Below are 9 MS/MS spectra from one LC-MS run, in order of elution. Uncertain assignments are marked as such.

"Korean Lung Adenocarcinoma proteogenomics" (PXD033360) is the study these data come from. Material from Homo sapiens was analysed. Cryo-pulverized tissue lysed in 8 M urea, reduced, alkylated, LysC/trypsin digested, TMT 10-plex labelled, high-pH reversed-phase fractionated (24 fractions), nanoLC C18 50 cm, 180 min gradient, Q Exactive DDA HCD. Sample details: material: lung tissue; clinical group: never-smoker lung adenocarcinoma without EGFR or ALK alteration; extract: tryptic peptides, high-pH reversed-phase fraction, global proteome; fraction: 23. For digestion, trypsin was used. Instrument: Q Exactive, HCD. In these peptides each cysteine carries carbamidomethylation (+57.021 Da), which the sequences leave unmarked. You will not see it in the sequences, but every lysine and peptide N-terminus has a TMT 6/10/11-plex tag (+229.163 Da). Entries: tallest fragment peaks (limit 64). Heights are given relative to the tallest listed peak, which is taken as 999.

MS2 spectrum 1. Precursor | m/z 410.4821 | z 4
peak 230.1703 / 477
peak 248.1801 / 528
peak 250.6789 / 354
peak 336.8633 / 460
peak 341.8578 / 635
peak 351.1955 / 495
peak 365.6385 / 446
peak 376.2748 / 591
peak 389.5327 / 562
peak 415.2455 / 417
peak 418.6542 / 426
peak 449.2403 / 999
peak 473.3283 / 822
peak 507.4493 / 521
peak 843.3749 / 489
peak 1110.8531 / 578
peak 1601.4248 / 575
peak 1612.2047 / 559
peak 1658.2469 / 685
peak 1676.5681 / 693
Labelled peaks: no ion series assigned
Putative peptide: none found

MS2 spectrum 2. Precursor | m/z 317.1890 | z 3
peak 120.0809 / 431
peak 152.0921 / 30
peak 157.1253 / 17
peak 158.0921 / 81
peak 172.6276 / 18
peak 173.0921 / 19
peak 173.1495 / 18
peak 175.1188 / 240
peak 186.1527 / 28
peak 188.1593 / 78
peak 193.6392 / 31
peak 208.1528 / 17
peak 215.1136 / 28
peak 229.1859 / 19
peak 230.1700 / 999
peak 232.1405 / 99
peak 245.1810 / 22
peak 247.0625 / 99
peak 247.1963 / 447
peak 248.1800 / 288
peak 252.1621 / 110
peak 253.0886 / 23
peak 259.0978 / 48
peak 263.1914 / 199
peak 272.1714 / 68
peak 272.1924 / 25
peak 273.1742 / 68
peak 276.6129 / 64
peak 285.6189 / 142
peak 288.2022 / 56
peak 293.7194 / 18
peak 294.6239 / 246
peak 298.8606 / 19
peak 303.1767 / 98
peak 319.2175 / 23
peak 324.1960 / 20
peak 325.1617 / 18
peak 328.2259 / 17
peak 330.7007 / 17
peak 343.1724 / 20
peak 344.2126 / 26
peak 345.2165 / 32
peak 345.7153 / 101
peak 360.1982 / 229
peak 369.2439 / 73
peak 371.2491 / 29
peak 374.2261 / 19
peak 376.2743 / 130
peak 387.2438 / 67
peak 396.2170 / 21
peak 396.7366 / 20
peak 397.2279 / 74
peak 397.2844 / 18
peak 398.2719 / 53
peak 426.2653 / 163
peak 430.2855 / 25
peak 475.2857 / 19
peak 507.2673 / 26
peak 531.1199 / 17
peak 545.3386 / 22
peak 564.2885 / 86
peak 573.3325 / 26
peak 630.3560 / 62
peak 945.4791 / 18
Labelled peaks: 120.0809 is imm(F), 152.0921 is y3^2, 158.0921 is y1-NH3, 175.1188 is y1, 193.6392 is b1^2, 215.1136 is y2-NH3, 230.1700 is cleaved tag, 232.1405 is y2, 303.1767 is y3, 324.1960 is b4^2, 343.1724 is y4-NH3, 360.1982 is y4, 426.2653 is b2-NH3, 507.2673 is y5, 564.2885 is y6, 573.3325 is b3-NH3, 630.3560 is b4-NH3
Putative peptide: RGFGAGR (95%)
PTMs: only the fixed ones
Error: -0.5 ppm

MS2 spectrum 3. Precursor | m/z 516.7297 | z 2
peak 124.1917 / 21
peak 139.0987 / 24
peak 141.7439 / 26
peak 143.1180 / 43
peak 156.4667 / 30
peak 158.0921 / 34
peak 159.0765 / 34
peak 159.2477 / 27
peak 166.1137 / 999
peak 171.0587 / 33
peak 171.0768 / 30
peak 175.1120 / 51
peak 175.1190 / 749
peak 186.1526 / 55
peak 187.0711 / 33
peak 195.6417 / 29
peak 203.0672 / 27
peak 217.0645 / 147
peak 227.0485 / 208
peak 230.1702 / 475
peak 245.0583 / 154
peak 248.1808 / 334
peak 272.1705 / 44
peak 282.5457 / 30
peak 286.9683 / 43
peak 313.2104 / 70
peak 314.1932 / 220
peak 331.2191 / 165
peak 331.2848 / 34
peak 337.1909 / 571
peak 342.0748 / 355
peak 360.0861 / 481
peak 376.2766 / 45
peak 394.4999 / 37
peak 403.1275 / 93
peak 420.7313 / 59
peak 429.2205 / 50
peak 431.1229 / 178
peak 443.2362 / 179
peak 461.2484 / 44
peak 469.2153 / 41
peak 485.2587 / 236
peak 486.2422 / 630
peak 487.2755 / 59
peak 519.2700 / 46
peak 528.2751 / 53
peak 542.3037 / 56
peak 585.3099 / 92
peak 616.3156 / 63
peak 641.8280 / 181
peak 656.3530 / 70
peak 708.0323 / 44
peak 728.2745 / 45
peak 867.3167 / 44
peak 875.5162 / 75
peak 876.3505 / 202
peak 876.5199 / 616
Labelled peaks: no ion series assigned
Putative peptide: not identified

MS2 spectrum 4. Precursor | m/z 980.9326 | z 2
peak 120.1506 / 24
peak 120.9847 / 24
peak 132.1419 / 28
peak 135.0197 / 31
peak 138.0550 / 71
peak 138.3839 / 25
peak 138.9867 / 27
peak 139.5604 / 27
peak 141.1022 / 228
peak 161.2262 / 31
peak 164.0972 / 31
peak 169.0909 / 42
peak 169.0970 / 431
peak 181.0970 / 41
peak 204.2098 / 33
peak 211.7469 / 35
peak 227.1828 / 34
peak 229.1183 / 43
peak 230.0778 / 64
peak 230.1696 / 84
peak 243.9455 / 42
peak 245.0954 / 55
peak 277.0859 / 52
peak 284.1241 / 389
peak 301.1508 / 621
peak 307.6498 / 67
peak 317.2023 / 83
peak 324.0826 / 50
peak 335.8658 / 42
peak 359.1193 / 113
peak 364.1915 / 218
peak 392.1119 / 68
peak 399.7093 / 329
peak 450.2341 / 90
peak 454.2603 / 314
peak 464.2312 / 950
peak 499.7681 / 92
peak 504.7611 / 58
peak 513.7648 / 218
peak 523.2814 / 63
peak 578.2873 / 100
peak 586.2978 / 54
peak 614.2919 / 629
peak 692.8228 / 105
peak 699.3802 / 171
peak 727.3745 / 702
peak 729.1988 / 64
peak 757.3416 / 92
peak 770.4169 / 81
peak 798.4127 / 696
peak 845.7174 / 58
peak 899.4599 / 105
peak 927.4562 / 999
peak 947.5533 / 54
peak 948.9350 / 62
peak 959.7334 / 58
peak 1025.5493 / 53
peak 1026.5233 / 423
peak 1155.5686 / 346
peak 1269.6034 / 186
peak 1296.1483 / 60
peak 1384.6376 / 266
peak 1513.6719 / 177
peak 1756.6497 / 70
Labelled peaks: no ion series assigned
Putative peptide: no reliable match

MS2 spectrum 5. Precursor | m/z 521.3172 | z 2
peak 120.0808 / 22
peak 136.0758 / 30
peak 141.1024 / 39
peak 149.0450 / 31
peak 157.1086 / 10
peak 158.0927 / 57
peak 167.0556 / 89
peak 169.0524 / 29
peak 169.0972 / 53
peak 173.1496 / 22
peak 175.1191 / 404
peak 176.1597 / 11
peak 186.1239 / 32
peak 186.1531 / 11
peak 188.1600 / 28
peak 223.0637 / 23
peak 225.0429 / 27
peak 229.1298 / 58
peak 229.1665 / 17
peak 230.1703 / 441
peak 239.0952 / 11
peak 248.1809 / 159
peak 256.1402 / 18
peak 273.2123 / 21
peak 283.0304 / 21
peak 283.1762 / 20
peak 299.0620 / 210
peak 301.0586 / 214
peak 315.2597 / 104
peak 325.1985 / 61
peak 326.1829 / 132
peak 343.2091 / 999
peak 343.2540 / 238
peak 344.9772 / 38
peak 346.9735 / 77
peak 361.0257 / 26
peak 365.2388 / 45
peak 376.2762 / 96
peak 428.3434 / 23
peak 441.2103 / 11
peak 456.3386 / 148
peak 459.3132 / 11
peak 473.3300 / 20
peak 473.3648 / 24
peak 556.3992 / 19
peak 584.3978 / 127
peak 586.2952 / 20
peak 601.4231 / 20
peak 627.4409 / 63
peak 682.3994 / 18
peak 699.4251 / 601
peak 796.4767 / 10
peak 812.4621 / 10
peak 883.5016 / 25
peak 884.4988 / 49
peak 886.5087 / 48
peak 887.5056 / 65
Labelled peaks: 141.1024 is internal PA-CO, 157.1086 is y1-H2O, 158.0927 is y1-NH3, 169.0972 is internal PA, 175.1191 is y1, 229.1298 is y2-NH3, 230.1703 is cleaved tag, 315.2597 is a1, 325.1985 is y3-H2O, 326.1829 is y3-NH3, 343.2091 is y3, 343.2540 is b1, 428.3434 is a2, 441.2103 is y4-NH3, 456.3386 is b2, 556.3992 is a3, 584.3978 is b3, 586.2952 is y5, 682.3994 is b4-NH3, 699.4251 is b4, 796.4767 is b5
Putative peptide: LLQDPAR (85%) / none of these (15%)
PTMs: only the fixed ones
Error: +1.6 ppm
Protein: Transmembrane and ubiquitin-like domain-containing protein 2 (TMUB2, Q71RG4)

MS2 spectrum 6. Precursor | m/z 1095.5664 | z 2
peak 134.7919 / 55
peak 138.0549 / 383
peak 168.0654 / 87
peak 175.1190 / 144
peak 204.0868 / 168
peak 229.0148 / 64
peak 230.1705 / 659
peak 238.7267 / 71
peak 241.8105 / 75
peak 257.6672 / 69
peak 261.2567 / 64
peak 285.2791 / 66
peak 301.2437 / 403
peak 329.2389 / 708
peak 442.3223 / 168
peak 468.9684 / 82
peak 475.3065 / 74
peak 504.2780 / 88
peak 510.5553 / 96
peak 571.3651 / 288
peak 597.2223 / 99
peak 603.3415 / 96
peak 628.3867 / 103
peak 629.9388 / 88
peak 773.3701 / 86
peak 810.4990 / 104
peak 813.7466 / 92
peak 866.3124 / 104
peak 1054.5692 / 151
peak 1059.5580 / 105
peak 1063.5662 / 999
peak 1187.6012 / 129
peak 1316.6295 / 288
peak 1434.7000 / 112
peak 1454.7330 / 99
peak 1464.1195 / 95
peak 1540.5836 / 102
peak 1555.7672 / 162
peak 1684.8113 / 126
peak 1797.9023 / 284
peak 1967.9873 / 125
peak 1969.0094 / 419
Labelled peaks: 175.1190 is y1, 230.1705 is cleaved tag, 301.2437 is a1, 329.2389 is b1, 442.3223 is b2, 504.2780 is y4, 571.3651 is b3, 603.3415 is y5, 628.3867 is b4, 773.3701 is y13-NH3^2, 1063.5662 is precursor-CH4SO^2, 1187.6012 is y10, 1555.7672 is y14-CH4SO, 1684.8113 is y15-CH4SO, 1797.9023 is b14-H2O
Putative peptide: VLEGM[Oxidation]VEENQVNVEVTR (95%)
PTMs: oxidation on M5
Error: -0.8 ppm
Protein: Desmoglein-2 (DSG2, Q14126)

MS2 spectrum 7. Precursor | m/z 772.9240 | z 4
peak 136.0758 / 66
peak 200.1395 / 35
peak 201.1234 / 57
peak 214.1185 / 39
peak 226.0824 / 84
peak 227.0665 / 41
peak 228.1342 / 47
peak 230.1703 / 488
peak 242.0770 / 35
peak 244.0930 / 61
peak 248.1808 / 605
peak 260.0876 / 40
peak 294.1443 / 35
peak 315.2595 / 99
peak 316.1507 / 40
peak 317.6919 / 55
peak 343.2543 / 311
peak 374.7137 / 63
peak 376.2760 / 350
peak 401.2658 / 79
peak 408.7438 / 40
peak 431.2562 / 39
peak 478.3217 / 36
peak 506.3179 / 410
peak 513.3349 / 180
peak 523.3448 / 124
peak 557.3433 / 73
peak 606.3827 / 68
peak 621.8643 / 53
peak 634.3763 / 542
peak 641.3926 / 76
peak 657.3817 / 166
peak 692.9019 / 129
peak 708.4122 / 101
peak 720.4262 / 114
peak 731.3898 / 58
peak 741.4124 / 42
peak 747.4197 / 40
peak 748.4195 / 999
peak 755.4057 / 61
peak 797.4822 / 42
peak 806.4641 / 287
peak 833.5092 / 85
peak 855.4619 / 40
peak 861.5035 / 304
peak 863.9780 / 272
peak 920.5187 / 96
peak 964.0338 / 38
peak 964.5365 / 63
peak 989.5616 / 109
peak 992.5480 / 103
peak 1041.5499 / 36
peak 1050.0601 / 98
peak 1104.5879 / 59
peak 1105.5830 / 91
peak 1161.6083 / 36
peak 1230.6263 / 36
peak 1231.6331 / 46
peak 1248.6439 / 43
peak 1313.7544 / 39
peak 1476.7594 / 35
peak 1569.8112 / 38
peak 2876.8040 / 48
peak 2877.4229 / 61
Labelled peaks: no ion series assigned
Putative peptide: no confident match

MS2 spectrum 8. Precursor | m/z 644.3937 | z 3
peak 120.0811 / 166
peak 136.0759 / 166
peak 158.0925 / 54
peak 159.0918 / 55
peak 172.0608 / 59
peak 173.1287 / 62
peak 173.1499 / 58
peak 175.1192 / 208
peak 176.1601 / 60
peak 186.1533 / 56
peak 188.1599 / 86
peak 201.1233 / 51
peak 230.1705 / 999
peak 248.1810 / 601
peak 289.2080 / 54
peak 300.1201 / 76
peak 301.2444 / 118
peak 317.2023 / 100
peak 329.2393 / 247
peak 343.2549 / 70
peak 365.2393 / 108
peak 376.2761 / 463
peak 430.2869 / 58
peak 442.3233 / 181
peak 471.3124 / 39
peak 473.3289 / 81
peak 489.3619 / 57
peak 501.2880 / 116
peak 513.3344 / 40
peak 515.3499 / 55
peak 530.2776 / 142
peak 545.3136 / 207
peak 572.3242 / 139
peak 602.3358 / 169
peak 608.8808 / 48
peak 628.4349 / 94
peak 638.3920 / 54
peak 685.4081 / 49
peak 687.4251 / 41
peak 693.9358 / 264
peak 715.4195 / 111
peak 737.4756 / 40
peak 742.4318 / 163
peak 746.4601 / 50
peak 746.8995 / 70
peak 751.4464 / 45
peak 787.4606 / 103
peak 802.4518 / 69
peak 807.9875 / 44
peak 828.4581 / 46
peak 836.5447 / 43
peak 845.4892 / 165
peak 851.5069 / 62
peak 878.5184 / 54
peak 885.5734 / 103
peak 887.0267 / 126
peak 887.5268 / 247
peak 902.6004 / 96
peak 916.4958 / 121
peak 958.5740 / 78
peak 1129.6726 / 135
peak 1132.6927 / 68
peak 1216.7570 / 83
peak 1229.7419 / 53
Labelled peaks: 230.1705 is cleaved tag, 289.2080 is a1, 317.2023 is b1, 376.2761 is y1, 430.2869 is b2, 515.3499 is y2-NH3, 545.3136 is b3, 602.3358 is b4, 608.8808 is y9^2, 628.4349 is y3-NH3, 638.3920 is precursor-H2O^3, 687.4251 is a5, 693.9358 is y11^2, 715.4195 is b5, 751.4464 is y12^2, 802.4518 is b6, 807.9875 is y13^2, 885.5734 is y6-NH3, 902.6004 is y6, 916.4958 is b7, 1216.7570 is y9
Putative peptide: SLDGISNIGSIIRK (99%)
PTMs: only the fixed ones
Error: -1.3 ppm
Protein: Phospholipid scramblase 4 (PLSCR4, Q9NRQ2)

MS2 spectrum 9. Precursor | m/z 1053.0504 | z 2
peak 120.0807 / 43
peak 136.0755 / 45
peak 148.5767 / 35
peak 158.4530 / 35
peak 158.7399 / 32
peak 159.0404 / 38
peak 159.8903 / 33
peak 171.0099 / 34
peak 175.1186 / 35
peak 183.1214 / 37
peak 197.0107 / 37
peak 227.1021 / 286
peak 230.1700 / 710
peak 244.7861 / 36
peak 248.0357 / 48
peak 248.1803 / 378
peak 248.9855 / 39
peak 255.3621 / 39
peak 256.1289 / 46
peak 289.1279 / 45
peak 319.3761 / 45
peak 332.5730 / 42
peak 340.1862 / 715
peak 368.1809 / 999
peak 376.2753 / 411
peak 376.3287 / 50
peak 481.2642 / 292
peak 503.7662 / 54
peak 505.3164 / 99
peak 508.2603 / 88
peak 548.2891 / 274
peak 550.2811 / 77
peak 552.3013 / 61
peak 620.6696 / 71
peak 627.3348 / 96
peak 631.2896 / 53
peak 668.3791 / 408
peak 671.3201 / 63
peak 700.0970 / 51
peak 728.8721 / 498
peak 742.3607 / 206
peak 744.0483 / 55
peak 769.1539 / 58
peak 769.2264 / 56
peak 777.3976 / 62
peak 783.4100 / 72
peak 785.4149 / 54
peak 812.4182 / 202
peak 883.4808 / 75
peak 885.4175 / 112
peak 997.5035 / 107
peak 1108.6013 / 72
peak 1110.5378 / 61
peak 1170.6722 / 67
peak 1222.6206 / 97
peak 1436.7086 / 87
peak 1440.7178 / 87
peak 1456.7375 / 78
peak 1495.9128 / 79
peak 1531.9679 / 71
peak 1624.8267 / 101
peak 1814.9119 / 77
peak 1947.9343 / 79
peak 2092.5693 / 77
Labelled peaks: no ion series assigned
Putative peptide: none found